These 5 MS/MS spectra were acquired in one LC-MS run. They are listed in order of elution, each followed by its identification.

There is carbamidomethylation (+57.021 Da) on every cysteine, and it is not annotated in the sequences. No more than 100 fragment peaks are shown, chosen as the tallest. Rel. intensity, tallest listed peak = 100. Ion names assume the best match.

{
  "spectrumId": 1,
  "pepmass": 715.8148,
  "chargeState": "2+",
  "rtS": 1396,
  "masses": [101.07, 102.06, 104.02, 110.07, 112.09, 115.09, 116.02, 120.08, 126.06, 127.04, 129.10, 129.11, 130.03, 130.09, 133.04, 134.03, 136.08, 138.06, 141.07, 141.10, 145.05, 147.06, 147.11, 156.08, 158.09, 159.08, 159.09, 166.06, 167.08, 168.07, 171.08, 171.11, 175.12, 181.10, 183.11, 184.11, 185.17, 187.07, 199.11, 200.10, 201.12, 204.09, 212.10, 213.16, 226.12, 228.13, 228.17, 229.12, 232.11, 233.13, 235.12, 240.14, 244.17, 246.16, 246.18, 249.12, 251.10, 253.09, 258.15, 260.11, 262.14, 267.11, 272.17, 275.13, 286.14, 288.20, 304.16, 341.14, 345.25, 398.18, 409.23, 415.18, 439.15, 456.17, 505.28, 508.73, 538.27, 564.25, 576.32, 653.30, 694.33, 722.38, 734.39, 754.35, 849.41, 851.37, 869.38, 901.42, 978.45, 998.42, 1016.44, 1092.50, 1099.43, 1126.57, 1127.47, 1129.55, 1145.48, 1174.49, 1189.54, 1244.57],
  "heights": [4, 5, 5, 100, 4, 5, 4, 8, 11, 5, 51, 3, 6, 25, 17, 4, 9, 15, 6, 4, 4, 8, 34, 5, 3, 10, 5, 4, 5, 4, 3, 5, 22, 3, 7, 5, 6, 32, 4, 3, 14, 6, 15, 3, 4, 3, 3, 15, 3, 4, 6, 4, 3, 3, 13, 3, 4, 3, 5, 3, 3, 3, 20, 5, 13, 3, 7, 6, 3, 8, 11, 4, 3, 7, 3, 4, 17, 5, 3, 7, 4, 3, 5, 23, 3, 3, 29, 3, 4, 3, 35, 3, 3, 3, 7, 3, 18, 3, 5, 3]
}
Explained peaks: 102.06 -> immonium E; 110.07 -> immonium H; 112.09 -> immonium R-NH3; 120.08 -> immonium F; 129.11 -> immonium R; 158.09 -> y1-NH3; 159.08 -> a2; 175.12 -> y1; 187.07 -> b2; 201.12 -> internal EV-CO; 229.12 -> internal EV; 235.12 -> internal HP; 258.15 -> a3; 272.17 -> y2; 286.14 -> b3; 409.23 -> y3; 415.18 -> b4; 508.73 -> y8++; 538.27 -> y4; 564.25 -> y9-H2O++; 653.30 -> y5; 754.35 -> y6; 869.38 -> y7; 1016.44 -> y8; 1127.47 -> y9-H2O; 1145.48 -> y9
Best hit: GEVQ[Deamidated]FDTDEHPR, probability 99%
Error: +2.8 ppm
Explained intensity: 48%
Backbone bonds with an ion: 10 of 11
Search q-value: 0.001
Organism: Trichuris suis
Stretches of unproven order: G1-E2

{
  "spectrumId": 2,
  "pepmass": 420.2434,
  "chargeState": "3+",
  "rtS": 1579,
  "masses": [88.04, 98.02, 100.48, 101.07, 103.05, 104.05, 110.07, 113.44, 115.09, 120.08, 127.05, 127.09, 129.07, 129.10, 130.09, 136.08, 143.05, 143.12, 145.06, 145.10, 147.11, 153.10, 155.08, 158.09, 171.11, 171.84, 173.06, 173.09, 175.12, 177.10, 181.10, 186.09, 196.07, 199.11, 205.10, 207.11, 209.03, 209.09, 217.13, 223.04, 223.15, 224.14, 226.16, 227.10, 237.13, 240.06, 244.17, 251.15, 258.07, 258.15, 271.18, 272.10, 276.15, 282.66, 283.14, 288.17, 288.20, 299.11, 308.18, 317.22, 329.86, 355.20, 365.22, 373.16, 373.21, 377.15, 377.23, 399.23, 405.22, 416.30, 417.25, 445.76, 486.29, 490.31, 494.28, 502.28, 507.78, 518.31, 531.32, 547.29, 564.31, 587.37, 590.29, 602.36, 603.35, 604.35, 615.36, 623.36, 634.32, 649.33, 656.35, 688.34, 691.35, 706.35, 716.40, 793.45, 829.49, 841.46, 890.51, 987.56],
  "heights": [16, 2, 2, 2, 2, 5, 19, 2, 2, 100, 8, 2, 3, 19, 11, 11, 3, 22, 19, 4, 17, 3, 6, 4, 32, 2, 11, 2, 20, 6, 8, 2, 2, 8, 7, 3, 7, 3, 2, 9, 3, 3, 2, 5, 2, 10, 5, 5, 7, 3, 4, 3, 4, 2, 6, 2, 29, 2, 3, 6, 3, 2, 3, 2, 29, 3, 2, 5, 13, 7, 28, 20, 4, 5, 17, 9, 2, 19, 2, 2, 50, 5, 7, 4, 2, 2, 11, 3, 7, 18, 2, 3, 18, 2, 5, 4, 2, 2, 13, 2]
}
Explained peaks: 110.07 -> immonium H; 129.10 -> y1-H2O; 130.09 -> y1-NH3; 143.12 -> a2; 147.11 -> y1; 153.10 -> b2-H2O; 171.11 -> b2; 244.17 -> a3; 258.15 -> y2-H2O; 276.15 -> y2; 329.86 -> y9+++; 355.20 -> y3-H2O; 365.22 -> internal PPGI; 373.21 -> y3; 405.22 -> internal PGIH; 445.76 -> y8++; 486.29 -> y4; 494.28 -> y9++; 502.28 -> internal PPGIH; 518.31 -> internal PGIHI; 615.36 -> internal PPGIHI; 793.45 -> y7; 890.51 -> y8; 987.56 -> y9
Best hit: VATPPGIHIPEK, probability 99%
Error: +0.2 ppm
Explained intensity: 33%
Backbone bonds with an ion: 8 of 11
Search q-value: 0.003
Stretches of unproven order: V1-A2, G6-H8

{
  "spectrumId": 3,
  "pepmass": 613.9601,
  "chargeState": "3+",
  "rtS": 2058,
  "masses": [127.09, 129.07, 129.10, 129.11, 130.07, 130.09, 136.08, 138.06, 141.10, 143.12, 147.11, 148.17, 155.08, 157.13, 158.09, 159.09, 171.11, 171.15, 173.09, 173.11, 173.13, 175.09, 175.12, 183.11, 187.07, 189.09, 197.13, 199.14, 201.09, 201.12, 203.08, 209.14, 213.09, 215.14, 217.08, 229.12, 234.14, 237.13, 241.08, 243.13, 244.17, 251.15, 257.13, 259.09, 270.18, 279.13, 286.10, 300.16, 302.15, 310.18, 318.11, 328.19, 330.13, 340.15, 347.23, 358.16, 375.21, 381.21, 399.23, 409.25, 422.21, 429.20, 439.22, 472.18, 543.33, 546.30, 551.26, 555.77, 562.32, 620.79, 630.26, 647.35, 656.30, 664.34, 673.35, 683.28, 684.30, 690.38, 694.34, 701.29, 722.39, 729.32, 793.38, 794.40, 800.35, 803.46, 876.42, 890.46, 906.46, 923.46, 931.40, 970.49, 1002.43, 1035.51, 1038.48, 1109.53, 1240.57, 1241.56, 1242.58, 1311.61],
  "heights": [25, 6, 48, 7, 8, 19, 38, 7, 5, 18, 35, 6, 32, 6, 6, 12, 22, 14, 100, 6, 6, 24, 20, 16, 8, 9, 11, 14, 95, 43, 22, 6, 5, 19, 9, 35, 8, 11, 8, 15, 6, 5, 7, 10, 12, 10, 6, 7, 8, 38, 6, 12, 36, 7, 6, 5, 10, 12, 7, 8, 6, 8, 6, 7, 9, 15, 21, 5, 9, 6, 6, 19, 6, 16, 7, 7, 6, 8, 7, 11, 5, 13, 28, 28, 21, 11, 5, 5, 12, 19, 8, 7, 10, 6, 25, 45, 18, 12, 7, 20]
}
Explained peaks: 129.10 -> y1-H2O; 130.09 -> y1-NH3; 136.08 -> immonium Y; 147.11 -> y1; 173.09 -> a2; 201.09 -> b2; 270.18 -> internal VVA; 302.15 -> internal VAM; 310.18 -> y2; 318.11 -> internal MAD; 328.19 -> internal EVV; 330.13 -> b3; 340.15 -> internal EEV-H2O; 358.16 -> internal EEV; 399.23 -> internal EVVA; 409.25 -> y3; 429.20 -> b4; 546.30 -> y4; 620.79 -> y10++; 647.35 -> y5; 656.30 -> y11++; 923.46 -> y7; 1038.48 -> y8; 1109.53 -> y9; 1240.57 -> y10; 1311.61 -> y11
Best hit: AEEVVAMADEFTHVYK with an M+1 precursor, probability 99%
Explained intensity: 43%
Backbone bonds with an ion: 13 of 15
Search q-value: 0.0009
Organism: Trichuris suis
Stretches of unproven order: A1-E2, E10-F11

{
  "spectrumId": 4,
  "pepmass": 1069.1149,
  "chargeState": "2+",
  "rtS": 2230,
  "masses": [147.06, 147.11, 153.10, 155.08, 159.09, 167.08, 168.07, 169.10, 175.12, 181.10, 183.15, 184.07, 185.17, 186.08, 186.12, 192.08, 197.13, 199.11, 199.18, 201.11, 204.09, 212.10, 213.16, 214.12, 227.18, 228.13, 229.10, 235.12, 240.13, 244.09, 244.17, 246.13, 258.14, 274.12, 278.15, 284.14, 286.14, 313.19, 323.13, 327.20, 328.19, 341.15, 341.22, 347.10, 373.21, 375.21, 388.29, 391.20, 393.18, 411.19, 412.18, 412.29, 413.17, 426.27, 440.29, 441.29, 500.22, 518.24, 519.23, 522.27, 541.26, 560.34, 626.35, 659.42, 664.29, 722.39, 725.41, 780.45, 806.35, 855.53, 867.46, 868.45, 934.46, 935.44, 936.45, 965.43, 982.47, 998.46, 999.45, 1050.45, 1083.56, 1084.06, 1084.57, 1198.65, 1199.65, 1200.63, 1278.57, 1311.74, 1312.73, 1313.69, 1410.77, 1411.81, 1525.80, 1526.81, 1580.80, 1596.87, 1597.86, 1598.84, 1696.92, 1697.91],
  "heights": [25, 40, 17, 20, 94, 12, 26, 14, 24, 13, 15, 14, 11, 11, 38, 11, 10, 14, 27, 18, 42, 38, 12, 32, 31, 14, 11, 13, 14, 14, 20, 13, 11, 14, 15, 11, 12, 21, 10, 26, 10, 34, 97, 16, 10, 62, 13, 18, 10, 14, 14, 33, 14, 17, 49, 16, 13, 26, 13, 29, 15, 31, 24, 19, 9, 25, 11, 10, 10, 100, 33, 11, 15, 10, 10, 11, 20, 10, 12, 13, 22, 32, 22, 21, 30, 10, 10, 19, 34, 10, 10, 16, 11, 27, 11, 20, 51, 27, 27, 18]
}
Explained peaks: 147.11 -> y1; 199.18 -> a2; 227.18 -> b2; 286.14 -> internal VAD; 313.19 -> internal NVV; 327.20 -> internal INV; 328.19 -> internal DVI; 341.22 -> b3; 388.29 -> y3; 412.29 -> a4; 426.27 -> internal INVV; 440.29 -> b4; 560.34 -> y5; 659.42 -> y6; 725.41 -> b7; 855.53 -> y8; 1198.65 -> y11; 1199.65 -> y11 isotope; 1311.74 -> y12; 1312.73 -> y12 isotope; 1410.77 -> y13; 1525.80 -> y14; 1526.81 -> y14 isotope; 1596.87 -> y15
Best hit: LINVVADVINNDPVVGDKLK with an M+2 precursor, probability 85%; LINVVADVIN[Deamidated]NDPVVGDKLK with an M+1 precursor, probability 10%; LINVVADVINN[Deamidated]DPVVGDKLK with an M+1 precursor, probability 5%
The extra dalton could be deamidation or an isotope peak.
Explained intensity: 33%
Backbone bonds with an ion: 13 of 19
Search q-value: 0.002
Stretches of unproven order: N10-D12, P13-V14, G16-D17, K18-L19

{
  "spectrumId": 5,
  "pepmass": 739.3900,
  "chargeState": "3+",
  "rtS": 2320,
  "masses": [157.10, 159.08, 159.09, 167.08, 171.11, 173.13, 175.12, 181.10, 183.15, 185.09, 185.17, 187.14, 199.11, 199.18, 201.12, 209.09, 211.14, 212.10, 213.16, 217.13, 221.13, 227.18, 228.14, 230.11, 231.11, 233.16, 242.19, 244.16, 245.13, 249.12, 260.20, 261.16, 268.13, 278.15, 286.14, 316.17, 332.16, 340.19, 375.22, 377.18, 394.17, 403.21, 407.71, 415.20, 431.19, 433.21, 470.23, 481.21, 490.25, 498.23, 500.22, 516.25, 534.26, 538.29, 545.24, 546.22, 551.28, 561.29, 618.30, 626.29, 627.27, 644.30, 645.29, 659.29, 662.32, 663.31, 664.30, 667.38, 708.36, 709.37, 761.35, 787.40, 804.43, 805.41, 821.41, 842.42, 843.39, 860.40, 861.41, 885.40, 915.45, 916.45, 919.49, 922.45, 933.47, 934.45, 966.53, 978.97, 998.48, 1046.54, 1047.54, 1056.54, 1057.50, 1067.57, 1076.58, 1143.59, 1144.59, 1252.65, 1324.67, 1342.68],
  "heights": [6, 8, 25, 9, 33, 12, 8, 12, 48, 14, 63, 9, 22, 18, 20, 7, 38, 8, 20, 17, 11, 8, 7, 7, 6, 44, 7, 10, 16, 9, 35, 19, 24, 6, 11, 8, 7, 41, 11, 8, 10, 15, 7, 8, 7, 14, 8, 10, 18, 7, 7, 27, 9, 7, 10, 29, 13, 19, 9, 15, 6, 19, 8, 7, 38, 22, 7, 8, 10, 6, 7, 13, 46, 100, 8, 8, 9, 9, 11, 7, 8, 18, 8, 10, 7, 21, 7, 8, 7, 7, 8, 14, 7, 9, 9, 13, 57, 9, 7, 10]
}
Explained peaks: 185.17 -> a2; 213.16 -> b2; 242.19 -> y2-H2O; 260.20 -> y2; 268.13 -> internal PST-H2O; 286.14 -> internal PST; 316.17 -> internal PFA; 340.19 -> internal PLE; 375.22 -> y3; 377.18 -> internal FTQ; 403.21 -> y7++; 431.19 -> internal PFAN[Deamidated]; 433.21 -> internal PSTF; 490.25 -> y4; 534.26 -> internal PSTFT; 538.29 -> internal PTPLE; 546.22 -> internal PFAN[Deamidated]D; 561.29 -> y5; 662.32 -> internal PSTFTQ; 708.36 -> y6; 787.40 -> y7-H2O; 805.41 -> y7; 916.45 -> y8-H2O; 934.45 -> y8; 1047.54 -> y9; 1144.59 -> y10; 1324.67 -> y12-H2O; 1342.68 -> y12
Best hit: LVPSTFTQPTPLEPFAN[Deamidated]DIK, probability 99%
Error: +3.1 ppm
Explained intensity: 41%
Backbone bonds with an ion: 11 of 19
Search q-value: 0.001
Stretches of unproven order: L1-V2, P3-Q8, P9-T10, I19-K20

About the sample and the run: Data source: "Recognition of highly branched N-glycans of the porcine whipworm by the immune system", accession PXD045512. Source species: Trichuris suis. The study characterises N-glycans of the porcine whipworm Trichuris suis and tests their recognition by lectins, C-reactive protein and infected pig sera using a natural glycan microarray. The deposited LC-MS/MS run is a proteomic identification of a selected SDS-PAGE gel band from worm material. SDS-PAGE band excised, reduced, alkylated, in-gel trypsin digestion; nano-LC on Acclaim PepMap C18 (25 cm) with acetonitrile/formic acid gradient; Q Exactive HF Orbitrap, positive mode, top-10 HCD data-dependent acquisition. Enzyme used for proteolysis: trypsin.